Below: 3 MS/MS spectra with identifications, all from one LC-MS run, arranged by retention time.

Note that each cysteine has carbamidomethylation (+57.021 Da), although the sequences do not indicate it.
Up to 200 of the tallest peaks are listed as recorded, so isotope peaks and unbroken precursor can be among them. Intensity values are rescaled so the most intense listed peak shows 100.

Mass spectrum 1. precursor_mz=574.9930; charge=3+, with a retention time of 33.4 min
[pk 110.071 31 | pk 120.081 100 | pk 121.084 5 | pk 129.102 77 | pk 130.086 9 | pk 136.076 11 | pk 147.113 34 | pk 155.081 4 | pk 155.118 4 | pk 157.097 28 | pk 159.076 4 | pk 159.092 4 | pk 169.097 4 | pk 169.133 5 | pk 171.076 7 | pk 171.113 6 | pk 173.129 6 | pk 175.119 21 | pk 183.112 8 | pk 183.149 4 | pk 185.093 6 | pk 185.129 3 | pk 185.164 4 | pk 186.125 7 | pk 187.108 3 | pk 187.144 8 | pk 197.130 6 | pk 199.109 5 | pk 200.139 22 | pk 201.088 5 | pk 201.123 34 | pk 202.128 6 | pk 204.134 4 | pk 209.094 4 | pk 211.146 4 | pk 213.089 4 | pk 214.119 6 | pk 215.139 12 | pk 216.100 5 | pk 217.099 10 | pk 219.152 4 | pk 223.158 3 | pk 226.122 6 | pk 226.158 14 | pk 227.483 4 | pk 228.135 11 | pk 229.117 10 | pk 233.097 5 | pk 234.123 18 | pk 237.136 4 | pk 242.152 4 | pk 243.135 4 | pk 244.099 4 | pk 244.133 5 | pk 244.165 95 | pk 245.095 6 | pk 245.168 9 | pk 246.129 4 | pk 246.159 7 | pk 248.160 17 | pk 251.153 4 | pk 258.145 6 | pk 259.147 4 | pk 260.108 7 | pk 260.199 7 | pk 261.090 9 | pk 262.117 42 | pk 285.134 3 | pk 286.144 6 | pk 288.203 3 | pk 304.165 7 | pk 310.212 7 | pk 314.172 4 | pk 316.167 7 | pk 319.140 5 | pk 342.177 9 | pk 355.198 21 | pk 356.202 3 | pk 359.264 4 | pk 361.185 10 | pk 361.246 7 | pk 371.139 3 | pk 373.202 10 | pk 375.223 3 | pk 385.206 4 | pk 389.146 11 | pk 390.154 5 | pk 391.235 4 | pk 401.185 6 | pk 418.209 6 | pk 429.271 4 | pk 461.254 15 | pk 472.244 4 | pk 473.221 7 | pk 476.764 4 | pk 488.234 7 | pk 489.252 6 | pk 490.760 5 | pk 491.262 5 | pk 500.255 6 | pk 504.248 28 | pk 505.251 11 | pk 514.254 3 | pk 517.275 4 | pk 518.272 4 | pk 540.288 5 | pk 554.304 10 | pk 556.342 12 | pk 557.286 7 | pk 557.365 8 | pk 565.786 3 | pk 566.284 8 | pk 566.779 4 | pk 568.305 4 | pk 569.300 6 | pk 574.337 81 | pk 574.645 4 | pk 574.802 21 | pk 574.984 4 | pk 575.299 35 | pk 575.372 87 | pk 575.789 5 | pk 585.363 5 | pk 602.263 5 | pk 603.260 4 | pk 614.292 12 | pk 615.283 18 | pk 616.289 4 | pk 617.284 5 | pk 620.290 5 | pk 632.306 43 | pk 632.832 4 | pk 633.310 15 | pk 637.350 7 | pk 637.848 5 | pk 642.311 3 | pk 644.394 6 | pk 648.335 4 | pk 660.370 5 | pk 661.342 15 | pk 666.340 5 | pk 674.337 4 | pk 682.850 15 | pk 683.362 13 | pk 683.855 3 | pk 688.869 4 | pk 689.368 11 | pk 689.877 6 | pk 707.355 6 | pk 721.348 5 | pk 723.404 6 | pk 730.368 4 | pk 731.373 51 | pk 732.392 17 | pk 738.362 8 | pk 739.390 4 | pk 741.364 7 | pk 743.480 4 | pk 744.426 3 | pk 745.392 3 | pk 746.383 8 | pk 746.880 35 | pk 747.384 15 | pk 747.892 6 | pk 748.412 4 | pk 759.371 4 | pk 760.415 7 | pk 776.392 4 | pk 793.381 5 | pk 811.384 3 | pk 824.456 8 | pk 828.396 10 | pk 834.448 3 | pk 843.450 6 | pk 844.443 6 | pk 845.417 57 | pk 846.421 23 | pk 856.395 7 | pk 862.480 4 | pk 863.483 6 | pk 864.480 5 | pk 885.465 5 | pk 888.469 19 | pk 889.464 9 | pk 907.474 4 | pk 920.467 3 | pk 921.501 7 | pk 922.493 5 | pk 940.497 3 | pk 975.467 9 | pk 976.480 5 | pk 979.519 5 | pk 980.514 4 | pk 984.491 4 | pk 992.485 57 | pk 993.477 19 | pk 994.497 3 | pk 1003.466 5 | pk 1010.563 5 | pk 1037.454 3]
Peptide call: NIDHHILHVAVDVIK [0.90]
Matched peaks:
  129.102 y1-H2O
  147.113 y1
  110.071 immonium H
  200.139 a2
  732.392 b13²⁺
  682.850 b12²⁺
  556.342 y5-NH3
  228.135 b2
  130.086 y1-NH3
  260.199 y2
  863.483 y8-NH3
  843.450 b7
  644.394 y6
  864.480 y8-NH3 M+1
  540.288 b9²⁺
  617.284 b5
  490.760 b8²⁺
  491.262 b8²⁺ M+1
  359.264 y3
  743.480 y7
  730.368 b6
  674.337 b12-NH3²⁺
  748.412 y13²⁺

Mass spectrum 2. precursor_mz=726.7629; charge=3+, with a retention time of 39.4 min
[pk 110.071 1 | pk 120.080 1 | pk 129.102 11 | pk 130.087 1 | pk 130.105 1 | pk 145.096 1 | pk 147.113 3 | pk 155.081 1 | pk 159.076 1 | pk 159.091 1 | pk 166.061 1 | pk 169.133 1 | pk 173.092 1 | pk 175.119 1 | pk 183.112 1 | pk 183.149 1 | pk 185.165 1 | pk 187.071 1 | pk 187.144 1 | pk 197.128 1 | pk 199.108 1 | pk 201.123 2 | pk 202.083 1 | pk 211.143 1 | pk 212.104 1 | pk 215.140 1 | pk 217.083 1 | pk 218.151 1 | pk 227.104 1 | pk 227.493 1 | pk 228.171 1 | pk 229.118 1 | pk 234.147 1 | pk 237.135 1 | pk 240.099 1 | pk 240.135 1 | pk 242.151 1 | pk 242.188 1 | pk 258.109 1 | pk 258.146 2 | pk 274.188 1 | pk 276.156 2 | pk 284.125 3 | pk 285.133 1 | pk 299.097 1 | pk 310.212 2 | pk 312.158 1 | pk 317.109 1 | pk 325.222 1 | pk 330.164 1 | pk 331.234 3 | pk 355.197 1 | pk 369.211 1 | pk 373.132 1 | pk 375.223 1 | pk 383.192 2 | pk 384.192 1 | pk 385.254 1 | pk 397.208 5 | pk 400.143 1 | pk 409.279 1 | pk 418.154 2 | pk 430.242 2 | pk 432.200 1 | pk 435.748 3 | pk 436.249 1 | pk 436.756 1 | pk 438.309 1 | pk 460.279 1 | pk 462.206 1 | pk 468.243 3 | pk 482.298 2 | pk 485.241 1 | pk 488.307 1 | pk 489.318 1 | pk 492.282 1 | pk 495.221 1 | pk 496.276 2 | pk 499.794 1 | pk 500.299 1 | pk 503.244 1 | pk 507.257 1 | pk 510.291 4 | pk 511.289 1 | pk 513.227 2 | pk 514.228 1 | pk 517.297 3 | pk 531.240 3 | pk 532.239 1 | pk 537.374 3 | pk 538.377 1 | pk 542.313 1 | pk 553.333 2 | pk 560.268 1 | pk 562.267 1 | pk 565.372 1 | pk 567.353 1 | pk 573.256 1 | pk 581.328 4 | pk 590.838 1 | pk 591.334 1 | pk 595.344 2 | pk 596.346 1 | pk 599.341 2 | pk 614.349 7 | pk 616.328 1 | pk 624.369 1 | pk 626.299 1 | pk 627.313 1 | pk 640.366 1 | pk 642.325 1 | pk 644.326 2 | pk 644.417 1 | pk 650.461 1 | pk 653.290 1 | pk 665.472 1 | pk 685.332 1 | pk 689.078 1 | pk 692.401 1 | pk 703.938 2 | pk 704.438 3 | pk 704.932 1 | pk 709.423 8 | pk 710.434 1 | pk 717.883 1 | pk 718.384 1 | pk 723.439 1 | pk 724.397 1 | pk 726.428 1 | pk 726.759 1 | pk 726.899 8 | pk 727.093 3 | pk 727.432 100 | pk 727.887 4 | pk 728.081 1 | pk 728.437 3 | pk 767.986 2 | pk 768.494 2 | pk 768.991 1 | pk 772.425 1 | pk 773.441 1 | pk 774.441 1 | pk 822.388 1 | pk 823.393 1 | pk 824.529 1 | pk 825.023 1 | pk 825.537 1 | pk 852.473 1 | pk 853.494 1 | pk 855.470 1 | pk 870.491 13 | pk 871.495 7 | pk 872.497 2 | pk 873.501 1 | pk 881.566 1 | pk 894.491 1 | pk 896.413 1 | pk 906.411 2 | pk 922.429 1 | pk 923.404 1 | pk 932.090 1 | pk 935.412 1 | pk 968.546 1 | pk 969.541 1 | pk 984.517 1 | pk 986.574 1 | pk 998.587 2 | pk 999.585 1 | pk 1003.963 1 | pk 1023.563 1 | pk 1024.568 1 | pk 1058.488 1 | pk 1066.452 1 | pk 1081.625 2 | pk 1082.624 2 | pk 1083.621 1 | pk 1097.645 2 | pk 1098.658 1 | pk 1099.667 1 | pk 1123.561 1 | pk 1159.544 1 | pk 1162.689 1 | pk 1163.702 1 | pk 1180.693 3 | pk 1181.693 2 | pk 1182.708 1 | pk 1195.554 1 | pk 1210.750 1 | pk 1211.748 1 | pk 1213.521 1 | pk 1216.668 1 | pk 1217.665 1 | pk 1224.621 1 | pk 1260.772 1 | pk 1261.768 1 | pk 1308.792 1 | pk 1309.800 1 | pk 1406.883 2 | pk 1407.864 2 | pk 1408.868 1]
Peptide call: GGSDTLIKPVLVKPEGVLVEK [0.99]
Matched peaks:
  870.491 y8
  129.102 y1-H2O
  871.495 y8 M+1
  147.113 y1
  435.748 y8²⁺
  537.374 int PVLVK
  284.125 int PEG
  1180.693 b12
  727.093 parent³⁺ M+1
  531.240 b6
  704.438 y13²⁺ M+1
  513.227 b6-H2O
  998.587 y9
  276.156 y2
  258.146 y2-H2O
  703.938 y13²⁺
  1181.693 b12 M+1
  310.212 int PVL
  1081.625 b11
  872.497 y8 M+2
  644.326 b7
  595.344 int PEGVLV
  767.986 y14²⁺
  1406.883 y13
  496.276 int PEGVL
  768.494 y14²⁺ M+1
  383.192 int PEGV
  418.154 b5
  1097.645 y10
  1082.624 b11 M+1
  499.794 y9²⁺
  436.249 y8²⁺ M+1
  968.546 b10
  317.109 b4
  726.759 parent³⁺
  773.441 y7
  438.309 int IKPV
  1083.621 b11 M+2
  488.307 y4
  825.023 y15²⁺ M+1
  375.223 y3
  596.346 int PEGVLV M+1
  409.279 int PVLV
  130.087 y1-NH3
  999.585 y9 M+1
  355.197 int KPE
  400.143 b5-H2O
  538.377 int PVLVK M+1
  532.239 b6 M+1
  500.299 y9²⁺ M+1
  852.473 y8-H2O
  299.097 b4-H2O
  330.164 int DTL
  202.083 b3
  130.105 y1-H2O M+1
  824.529 y15²⁺
  616.328 a7
  969.541 b10 M+1
  774.441 y7 M+1
  768.991 y14²⁺ M+2
  1210.750 y11
  503.244 a6
  514.228 b6-H2O M+1
  772.425 b8
  325.222 int KPV
  1309.800 y12
  873.501 y8 M+3
  1308.792 b13
  312.158 int DTL-H2O
  384.192 int PEGV M+1
  1211.748 y11 M+1
  1162.689 b12-H2O
  1163.702 b12-H2O M+1

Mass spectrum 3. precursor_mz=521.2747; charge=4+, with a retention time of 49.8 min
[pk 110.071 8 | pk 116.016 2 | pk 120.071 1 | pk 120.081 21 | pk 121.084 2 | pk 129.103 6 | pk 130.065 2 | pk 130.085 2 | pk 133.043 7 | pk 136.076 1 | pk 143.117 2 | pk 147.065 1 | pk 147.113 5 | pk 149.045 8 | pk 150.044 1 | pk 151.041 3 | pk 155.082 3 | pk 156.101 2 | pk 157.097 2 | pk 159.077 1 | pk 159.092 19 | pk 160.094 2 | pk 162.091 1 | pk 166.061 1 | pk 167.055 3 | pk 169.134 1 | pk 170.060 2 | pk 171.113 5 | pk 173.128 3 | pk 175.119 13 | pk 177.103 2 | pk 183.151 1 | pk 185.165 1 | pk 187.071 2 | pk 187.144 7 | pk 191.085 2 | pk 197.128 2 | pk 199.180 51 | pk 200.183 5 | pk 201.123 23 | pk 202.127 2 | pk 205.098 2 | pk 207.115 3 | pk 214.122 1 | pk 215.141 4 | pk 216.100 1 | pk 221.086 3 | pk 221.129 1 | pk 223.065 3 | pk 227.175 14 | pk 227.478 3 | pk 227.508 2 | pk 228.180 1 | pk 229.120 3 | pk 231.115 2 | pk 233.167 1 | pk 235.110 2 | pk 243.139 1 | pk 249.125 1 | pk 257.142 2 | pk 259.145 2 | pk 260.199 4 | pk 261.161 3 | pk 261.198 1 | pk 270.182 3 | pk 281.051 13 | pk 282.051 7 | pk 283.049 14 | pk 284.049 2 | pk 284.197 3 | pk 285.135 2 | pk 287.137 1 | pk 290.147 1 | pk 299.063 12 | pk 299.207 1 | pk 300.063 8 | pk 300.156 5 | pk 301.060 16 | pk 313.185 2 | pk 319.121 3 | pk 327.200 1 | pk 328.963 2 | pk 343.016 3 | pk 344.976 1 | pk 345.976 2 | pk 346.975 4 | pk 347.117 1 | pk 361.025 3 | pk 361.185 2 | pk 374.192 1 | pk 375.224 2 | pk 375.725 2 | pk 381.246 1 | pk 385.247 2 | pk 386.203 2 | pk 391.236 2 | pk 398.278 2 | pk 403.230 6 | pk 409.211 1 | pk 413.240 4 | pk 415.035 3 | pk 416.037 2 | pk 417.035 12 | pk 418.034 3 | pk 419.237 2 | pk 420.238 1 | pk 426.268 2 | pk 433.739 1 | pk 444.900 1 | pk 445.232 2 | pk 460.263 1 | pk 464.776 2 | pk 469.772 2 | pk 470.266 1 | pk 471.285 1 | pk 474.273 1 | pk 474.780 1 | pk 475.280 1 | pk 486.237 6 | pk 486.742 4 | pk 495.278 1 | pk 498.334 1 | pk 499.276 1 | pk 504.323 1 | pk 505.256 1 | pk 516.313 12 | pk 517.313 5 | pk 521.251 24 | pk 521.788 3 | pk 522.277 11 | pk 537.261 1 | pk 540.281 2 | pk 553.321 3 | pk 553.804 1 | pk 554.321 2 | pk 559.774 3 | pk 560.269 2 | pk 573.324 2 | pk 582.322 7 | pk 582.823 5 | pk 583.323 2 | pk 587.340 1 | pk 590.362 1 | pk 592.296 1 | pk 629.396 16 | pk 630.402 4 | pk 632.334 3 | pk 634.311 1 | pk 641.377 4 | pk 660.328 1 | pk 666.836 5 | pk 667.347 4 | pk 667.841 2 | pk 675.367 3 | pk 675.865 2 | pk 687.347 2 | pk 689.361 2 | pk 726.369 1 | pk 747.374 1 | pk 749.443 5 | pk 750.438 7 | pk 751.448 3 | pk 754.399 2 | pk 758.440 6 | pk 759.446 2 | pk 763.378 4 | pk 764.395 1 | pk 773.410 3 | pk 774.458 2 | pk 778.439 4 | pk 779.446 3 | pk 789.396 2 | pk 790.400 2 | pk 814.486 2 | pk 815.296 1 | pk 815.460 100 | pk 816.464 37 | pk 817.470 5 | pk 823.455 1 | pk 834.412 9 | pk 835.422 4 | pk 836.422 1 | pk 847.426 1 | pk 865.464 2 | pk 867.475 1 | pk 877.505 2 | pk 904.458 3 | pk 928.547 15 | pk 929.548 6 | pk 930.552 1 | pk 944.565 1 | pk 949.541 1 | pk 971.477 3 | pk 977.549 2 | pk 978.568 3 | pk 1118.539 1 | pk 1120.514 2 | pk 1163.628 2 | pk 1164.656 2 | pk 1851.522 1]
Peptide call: IGVVGFCWGGTAVHHLMLK [0.99]
Matched peaks:
  120.081 immonium F
  159.092 immonium W
  110.071 immonium H
  582.322 y11²⁺
  133.043 immonium C(cam)
  129.103 y1-H2O
  666.836 y12-NH3²⁺
  582.823 y11²⁺ M+1
  147.113 y1
  171.113 b2
  778.439 y6
  641.377 y5
  260.199 y2
  675.367 y12²⁺
  779.446 y6 M+1
  270.182 b3
  130.085 y1-NH3
  583.323 y11²⁺ M+2
  121.084 immonium F M+1
  1163.628 y11
  573.324 y11-H2O²⁺
  426.268 b5
  391.236 y3
  160.094 immonium W M+1
  675.865 y12²⁺ M+1
  877.505 y7
  143.117 a2
  398.278 a5
  504.323 y4
  553.804 y10²⁺
  475.280 y8²⁺ M+1
  474.780 y8²⁺
Likely also present: LLGELLLDR, charge 2, m/z 521.32; its peaks: y1 175.119, b2 227.175, b3 284.197, y2 290.147, y3 403.230, b4 413.240, y4 516.313, y5 629.396, y6 758.440, y7 815.460, y8 928.547

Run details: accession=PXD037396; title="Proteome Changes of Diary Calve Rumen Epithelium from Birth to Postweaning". The sample under study is from Bos taurus. Experimental condition: strain: Holstein; material: rumen epithelium. Proteins were subjected to digestion with trypsin. How were the spectra acquired? On Q Exactive HF, using HCD.